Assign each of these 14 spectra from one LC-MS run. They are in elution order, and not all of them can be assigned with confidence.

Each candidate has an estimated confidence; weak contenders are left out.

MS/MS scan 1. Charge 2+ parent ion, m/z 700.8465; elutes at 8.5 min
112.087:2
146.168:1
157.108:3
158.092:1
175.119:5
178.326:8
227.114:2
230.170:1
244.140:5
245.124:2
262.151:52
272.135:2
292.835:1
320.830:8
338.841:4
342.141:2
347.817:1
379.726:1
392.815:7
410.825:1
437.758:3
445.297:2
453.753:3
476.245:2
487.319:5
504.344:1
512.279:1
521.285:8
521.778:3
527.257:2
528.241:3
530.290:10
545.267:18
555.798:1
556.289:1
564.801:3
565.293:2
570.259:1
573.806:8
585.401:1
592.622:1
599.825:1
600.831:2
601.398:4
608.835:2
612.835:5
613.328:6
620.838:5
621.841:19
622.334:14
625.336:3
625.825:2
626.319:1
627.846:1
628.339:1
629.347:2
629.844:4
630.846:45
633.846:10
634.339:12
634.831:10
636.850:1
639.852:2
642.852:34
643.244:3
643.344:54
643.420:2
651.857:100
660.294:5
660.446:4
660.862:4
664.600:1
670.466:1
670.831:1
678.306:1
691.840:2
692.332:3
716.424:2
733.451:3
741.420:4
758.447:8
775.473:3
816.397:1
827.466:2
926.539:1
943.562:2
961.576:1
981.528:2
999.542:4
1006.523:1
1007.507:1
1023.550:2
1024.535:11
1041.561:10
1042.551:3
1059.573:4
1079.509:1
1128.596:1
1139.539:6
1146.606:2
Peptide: [TMT6plex]-TRRDS[Phospho]VDSR (highly likely, 95%)
Chemical formula: C49[13C]4H95N19[15N]O22P; Theoretical neutral mass: 1399.6772 Da; Precursor error: +0.9 ppm
Interpreted peaks:
- immonium R-NH3, 112.09
- y1-H2O, 157.11
- y1-NH3, 158.09
- y1, 175.12
- intact tag, 230.17
- y2-H2O, 244.14
- y2-NH3, 245.12
- y2, 262.15
- internal-RD, 272.14
- b4 2+, 379.73
- y4, 476.25
- b2, 487.32
- b7-H3PO4 2+, 521.29
- y5-H3PO4, 545.27
- b8-H3PO4 2+, 564.80
- y5, 643.24
- b3, 643.42
- parent-H3PO4 2+, 651.86
- y6-H3PO4, 660.29
- parent-H2O 2+, 691.84
- parent-NH3 2+, 692.33
- b4-NH3, 741.42
- b4, 758.45
- y7-H3PO4, 816.40
- b5-H3PO4, 827.47
- b6-H3PO4, 926.54
- b7-H3PO4, 1041.56
- b8-H3PO4, 1128.60
- b7, 1139.54

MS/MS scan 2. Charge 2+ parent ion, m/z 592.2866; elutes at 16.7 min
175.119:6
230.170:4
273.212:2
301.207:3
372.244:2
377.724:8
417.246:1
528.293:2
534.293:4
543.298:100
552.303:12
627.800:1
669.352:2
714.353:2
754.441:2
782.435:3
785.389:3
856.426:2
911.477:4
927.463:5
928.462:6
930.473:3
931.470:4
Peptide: [TMT6plex]-AAGGGGS[Phospho]LER (highly likely, 95%)
Chemical formula: C42[13C]4H80N14[15N]O19P; Theoretical neutral mass: 1182.5597 Da; Precursor error: -0.9 ppm
Interpreted peaks:
- y1, 175.12
- intact tag, 230.17
- a1, 273.21
- b1, 301.21
- b2, 372.24
- y3, 417.25
- b7-H3PO4, 669.35
- y8-H3PO4, 714.35
- b8-H3PO4, 782.44
- y9-H3PO4, 785.39
- b9-H3PO4, 911.48

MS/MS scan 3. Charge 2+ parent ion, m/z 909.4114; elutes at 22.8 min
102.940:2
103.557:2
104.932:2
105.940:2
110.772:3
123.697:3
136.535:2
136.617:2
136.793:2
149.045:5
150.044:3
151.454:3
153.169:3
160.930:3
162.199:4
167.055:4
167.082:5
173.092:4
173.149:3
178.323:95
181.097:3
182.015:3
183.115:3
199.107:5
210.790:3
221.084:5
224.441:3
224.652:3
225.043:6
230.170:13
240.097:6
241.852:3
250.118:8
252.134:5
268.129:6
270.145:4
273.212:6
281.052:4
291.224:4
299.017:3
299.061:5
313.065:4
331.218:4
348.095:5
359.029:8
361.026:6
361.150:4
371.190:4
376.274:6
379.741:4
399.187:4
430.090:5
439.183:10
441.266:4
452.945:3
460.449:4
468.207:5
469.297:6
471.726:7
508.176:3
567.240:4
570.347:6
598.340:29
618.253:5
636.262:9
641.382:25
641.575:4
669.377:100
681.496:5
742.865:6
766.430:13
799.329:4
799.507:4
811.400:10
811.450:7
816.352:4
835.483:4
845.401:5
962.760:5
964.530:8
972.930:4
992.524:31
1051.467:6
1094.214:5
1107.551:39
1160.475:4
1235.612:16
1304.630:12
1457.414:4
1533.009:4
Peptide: no reliable match

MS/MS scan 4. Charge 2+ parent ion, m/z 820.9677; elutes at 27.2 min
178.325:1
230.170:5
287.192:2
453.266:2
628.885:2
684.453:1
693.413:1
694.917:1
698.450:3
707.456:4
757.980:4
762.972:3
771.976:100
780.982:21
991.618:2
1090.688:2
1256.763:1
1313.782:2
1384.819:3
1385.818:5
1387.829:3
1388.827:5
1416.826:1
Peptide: [TMT6plex]-GPS[Phospho]VK[TMT6plex]K[TMT6plex]EE (highly likely, 90%)
Chemical formula: C61[13C]12H125N13[15N]3O23P; Theoretical neutral mass: 1639.9155 Da; Precursor error: +3.3 ppm
Interpreted peaks:
- intact tag, 230.17
- b1, 287.19
- b3-H3PO4, 453.27
- y7-H3PO4 2+, 628.89
- b7-H3PO4 2+, 698.45
- parent-H3PO4 2+, 771.98
- y4, 991.62
- y5, 1090.69
- y7-H3PO4, 1256.76

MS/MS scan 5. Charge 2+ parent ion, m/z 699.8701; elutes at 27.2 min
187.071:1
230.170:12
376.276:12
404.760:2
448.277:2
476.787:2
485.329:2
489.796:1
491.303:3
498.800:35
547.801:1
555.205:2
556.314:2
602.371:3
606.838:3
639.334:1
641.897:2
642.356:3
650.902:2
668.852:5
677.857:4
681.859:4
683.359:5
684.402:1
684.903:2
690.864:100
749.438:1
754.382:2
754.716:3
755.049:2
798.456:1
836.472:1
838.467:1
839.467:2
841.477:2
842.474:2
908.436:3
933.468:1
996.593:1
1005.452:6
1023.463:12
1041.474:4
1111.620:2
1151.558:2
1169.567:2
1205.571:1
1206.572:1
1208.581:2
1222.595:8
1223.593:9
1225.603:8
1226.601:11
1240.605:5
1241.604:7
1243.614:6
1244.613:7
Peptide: unassigned

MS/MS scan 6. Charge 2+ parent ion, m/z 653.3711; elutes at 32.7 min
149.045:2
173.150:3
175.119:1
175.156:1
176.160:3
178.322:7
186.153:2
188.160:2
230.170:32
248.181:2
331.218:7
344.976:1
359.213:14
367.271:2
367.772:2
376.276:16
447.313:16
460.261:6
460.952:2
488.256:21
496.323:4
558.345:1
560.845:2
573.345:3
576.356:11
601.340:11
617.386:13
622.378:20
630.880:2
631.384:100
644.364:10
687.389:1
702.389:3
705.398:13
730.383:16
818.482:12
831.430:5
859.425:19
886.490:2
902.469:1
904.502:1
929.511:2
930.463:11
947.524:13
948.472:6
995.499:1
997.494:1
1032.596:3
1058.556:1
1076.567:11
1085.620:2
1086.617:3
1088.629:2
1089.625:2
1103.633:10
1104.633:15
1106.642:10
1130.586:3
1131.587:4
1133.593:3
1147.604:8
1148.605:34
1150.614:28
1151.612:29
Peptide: [TMT6plex]-EELEAEK[TMT6plex] (about even, 45%) / [TMT6plex]-EELEEAK[TMT6plex] (less likely, 35%) / something unlisted (less likely, 20%)
Interpreted peaks under the best match:
- intact tag, 230.17
- a1, 331.22
- b1, 359.21
- y1, 376.28
- a2, 460.26
- b2, 488.26
- y3-H2O, 558.35
- a3, 573.35
- y3, 576.36
- b3, 601.34
- parent-H2O 2+, 644.36
- y4-H2O, 687.39
- a4, 702.39
- y4, 705.40
- b4, 730.38
- y5, 818.48
- a6, 902.47
- y6-H2O, 929.51
- b6, 930.46
- y6, 947.52

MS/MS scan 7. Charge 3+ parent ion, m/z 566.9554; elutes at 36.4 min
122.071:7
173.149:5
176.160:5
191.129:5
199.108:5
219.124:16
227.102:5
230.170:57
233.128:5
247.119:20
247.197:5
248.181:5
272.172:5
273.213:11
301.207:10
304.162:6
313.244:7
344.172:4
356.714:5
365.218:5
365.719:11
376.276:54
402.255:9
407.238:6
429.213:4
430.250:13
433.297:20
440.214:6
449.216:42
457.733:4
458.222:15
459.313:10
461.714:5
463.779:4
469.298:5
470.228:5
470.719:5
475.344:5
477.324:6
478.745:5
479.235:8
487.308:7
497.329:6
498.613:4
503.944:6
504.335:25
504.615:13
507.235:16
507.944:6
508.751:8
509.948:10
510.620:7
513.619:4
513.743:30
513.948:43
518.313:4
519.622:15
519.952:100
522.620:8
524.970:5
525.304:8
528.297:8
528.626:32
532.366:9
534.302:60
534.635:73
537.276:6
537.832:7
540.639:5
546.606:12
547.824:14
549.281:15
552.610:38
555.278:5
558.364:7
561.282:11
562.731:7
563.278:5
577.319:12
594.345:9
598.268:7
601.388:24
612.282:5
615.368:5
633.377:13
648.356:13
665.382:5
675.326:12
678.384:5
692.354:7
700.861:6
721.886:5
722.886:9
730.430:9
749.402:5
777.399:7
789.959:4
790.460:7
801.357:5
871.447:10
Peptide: unidentified

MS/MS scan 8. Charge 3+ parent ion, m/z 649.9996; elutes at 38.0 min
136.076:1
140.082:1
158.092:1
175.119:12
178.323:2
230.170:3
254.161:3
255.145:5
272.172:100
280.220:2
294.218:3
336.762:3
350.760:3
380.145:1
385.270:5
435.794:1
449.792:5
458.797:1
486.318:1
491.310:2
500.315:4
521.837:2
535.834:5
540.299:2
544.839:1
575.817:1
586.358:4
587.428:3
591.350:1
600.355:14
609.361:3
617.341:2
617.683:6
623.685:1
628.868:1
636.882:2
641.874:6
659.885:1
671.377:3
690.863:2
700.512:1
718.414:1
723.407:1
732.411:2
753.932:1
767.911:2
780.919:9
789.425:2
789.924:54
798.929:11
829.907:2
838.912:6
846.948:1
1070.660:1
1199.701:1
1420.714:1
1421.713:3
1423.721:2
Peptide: unidentified

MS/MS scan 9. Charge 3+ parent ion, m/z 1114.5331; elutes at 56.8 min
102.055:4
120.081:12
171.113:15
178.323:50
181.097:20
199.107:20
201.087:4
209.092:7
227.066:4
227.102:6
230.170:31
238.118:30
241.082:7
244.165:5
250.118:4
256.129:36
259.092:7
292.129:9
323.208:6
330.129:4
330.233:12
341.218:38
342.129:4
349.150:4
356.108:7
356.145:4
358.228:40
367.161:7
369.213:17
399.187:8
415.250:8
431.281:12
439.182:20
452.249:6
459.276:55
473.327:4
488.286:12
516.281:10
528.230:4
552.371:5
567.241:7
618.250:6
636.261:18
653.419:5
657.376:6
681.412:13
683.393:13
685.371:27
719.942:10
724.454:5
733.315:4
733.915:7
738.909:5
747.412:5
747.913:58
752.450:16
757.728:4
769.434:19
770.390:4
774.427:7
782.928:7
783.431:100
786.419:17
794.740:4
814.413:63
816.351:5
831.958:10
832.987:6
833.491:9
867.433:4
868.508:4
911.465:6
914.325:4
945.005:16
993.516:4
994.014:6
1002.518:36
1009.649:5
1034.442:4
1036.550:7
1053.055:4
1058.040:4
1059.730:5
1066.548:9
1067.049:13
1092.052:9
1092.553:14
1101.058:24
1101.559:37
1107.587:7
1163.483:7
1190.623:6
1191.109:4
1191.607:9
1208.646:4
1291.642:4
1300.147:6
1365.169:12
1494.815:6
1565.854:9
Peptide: none found

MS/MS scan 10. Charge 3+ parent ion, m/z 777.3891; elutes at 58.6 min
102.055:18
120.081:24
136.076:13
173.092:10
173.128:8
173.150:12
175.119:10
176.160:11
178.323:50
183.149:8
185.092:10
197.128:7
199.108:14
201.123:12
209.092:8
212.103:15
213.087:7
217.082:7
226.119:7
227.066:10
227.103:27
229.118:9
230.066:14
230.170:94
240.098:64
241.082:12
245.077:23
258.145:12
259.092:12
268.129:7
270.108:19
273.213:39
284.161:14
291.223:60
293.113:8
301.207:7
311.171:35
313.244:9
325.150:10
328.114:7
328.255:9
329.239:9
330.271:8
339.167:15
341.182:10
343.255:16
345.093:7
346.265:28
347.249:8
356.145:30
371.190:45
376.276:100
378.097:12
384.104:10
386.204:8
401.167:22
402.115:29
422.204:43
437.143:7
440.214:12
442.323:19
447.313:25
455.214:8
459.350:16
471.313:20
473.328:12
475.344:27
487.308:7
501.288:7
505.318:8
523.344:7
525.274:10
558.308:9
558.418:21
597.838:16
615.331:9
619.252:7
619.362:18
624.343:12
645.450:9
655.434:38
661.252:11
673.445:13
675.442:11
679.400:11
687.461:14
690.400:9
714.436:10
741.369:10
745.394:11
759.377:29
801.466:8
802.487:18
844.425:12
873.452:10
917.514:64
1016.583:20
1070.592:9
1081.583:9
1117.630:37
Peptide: unknown

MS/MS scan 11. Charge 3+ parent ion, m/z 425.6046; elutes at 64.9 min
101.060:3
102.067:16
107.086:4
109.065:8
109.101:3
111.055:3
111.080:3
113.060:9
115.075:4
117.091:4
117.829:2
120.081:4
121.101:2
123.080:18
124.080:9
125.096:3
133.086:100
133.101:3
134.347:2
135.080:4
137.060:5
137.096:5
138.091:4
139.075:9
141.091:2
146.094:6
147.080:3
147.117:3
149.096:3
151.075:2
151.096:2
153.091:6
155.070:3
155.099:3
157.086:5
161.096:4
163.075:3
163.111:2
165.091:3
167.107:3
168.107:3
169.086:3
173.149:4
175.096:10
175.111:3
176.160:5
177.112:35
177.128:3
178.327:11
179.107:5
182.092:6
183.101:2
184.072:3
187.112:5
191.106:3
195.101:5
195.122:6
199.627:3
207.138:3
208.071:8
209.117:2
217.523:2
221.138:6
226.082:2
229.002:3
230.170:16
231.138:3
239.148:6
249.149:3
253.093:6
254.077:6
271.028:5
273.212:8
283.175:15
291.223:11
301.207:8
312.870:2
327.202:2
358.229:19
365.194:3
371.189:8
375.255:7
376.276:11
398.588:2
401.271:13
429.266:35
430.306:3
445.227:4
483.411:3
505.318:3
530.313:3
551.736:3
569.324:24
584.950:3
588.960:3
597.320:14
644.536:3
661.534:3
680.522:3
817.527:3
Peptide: none found

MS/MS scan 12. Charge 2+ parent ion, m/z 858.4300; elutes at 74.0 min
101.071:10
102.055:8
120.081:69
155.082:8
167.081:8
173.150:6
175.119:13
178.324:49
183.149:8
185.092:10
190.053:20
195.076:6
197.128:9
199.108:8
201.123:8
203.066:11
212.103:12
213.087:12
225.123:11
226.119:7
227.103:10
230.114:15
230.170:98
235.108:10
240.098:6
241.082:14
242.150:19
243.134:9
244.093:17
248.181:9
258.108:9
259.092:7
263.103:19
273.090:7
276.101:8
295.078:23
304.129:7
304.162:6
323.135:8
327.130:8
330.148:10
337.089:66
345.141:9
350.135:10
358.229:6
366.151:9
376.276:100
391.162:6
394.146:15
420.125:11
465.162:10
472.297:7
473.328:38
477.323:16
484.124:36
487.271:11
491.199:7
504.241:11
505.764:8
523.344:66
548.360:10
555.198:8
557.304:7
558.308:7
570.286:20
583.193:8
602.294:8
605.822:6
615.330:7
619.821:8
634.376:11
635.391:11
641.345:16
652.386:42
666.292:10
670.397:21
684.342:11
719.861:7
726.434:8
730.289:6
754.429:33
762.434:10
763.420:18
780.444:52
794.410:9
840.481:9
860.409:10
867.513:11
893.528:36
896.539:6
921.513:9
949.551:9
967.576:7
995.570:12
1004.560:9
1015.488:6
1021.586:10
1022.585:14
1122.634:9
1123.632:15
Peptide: [Acetyl]-M[Oxidation]FEQTQIQEFK[TMT6plex] (almost certain, 99%)
Chemical formula: C74[13C]4H119N16[15N]O24S; Theoretical neutral mass: 1714.8439 Da; Precursor error: +0.9 ppm
Interpreted peaks:
- immonium Q, 101.07
- immonium E, 102.06
- immonium F, 120.08
- b1, 190.05
- intact tag, 230.17
- y1, 376.28
- y2, 523.34
- y3-H2O, 634.38
- y3, 652.39
- y4-H2O, 762.43
- y4-NH3, 763.42
- y4, 780.44
- y5, 893.53
- y6-NH3, 1004.56
- y6, 1021.59
- y7, 1122.63

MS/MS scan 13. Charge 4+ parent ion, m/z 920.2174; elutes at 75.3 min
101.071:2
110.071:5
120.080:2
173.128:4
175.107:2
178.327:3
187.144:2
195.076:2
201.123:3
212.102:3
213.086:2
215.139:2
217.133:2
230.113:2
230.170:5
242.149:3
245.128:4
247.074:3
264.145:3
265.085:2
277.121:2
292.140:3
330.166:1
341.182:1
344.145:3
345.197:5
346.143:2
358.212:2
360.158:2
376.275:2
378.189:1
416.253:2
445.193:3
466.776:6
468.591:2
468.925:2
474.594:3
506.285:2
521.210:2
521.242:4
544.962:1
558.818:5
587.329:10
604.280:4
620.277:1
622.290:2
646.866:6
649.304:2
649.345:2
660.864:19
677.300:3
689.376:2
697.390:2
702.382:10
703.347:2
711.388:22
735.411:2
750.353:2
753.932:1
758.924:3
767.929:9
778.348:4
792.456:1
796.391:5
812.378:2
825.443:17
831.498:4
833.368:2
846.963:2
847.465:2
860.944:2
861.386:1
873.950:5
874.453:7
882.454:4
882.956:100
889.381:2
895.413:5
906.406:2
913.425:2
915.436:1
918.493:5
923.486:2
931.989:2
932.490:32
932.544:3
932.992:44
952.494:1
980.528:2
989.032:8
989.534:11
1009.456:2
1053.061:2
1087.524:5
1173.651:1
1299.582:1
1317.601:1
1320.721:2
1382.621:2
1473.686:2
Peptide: unassigned

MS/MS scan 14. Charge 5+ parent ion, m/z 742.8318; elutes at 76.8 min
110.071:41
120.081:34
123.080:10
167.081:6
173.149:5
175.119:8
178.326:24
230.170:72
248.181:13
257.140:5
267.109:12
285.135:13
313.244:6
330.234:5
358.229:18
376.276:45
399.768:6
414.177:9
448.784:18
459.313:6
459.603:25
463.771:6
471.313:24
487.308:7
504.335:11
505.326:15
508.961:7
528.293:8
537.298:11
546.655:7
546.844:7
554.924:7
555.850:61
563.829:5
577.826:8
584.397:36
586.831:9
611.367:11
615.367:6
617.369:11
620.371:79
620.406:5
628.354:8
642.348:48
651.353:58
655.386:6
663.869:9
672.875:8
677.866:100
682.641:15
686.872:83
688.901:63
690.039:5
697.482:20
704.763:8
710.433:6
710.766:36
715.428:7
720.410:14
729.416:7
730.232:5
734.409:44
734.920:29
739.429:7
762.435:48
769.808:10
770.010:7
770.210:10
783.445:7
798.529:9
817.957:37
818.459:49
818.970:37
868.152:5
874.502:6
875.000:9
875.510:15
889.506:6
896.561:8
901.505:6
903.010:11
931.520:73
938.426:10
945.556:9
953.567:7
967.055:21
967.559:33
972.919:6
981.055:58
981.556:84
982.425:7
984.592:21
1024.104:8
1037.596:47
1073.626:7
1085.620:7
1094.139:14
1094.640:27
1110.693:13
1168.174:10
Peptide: not identified

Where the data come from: The sample was obtained from Mus musculus. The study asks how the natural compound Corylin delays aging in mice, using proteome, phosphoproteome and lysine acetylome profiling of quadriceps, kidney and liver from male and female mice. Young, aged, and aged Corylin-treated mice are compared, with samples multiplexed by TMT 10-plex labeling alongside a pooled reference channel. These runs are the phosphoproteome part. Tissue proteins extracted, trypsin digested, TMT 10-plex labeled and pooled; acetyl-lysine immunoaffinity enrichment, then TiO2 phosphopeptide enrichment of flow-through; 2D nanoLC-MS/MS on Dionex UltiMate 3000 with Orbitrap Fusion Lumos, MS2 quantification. Recorded for this sample: strain: C57BL/6J; material: quadriceps muscle; extract: TiO2 phosphopeptide enrichment (acetyl-lysine flow-through); sex: male; mixed groups: young, aged, aged + Corylin, pooled reference. Protease used: trypsin. Acquisition instrument: Orbitrap Fusion Lumos.